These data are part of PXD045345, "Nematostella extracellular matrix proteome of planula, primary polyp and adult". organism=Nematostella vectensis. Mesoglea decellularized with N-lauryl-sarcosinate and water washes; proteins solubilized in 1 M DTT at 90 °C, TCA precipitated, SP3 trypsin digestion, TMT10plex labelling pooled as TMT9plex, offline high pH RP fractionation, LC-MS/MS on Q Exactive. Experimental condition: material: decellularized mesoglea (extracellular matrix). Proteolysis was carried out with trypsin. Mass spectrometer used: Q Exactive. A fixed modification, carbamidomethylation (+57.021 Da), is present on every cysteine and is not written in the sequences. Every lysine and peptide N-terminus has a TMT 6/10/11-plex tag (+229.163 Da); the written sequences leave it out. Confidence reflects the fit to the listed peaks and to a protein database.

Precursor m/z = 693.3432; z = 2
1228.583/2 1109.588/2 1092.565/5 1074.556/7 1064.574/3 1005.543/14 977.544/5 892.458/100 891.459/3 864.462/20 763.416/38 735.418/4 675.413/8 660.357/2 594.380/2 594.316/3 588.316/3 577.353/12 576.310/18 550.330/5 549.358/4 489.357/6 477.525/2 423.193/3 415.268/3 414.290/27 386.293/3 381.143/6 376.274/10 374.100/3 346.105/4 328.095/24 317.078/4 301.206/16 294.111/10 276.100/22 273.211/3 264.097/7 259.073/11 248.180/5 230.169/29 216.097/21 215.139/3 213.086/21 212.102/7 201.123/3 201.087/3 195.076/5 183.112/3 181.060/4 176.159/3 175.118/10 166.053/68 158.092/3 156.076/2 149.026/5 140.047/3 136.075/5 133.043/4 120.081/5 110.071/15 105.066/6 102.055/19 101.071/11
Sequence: ALYDAELSQM[Oxidation] (0.99)
PTMs: oxidation on M10
Calculated monoisotopic mass: 1384.6747 Da
Precursor error: -2.1 ppm
Share of listed intensity explained: 67%
Observed mass: 1384.672 Da
Peptide ends: one end was not made by the enzyme
Order not shown by the fragments: D4-A5
Ion assignments: 101.071 Imm-Q, 102.055 Imm-E, 136.075 Imm-Y, 166.053 y1, 183.112 internal LS-H2O, 201.087 internal AE, 201.123 internal LS, 216.097 internal SQ, 230.169 whole tag, 273.211 a1, 276.100 y2-H2O, 294.111 y2, 301.206 b1, 381.143 y3, 386.293 a2, 414.290 b2, 549.358 a3, 577.353 b3, 735.418 a5, 763.416 b5, 864.462 a6, 892.458 b6, 977.544 a7, 1005.543 b7, 1064.574 a8, 1074.556 b8-H2O, 1092.565 b8